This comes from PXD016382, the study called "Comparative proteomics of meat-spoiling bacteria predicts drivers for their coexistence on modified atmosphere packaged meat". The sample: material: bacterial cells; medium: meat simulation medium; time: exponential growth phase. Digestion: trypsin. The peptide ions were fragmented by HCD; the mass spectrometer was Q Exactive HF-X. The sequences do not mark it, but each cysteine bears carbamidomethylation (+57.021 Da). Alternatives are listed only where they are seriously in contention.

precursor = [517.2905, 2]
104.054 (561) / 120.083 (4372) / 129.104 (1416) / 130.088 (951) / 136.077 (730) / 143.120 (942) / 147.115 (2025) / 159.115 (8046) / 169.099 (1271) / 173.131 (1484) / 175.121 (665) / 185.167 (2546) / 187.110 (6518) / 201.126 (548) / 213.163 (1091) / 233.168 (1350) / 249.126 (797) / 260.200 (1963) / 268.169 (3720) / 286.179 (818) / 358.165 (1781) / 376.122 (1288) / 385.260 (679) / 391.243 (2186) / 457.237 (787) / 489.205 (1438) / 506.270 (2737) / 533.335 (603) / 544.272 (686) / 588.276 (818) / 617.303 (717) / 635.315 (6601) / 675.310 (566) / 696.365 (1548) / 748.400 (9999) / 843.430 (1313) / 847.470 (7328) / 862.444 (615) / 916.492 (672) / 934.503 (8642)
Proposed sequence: VSVIEDMLK
Estimated probability: 99%
PTMs: none; Calculated mass: 1032.5525 Da; Cleavages seen: 8 of 8; Observed mass: 1032.566 Da
Fragment annotation:
y1: 147.115
y2: 260.200
y3: 391.243
y4: 506.270
y5: 635.315
y6: 748.400
y7: 847.470
y8: 934.503
b2: 187.110
b3: 286.179
y1-H2O: 129.104
y1-NH3: 130.088
y5-H2O: 617.303
y8-H2O: 916.492
b2-H2O: 169.099
b3-H2O: 268.169
a2: 159.115
internal VI-CO: 185.167
internal VI: 213.163
internal IED: 358.165
internal EDM: 376.122
internal VIED: 457.237
internal IEDM: 489.205
imm. M: 104.054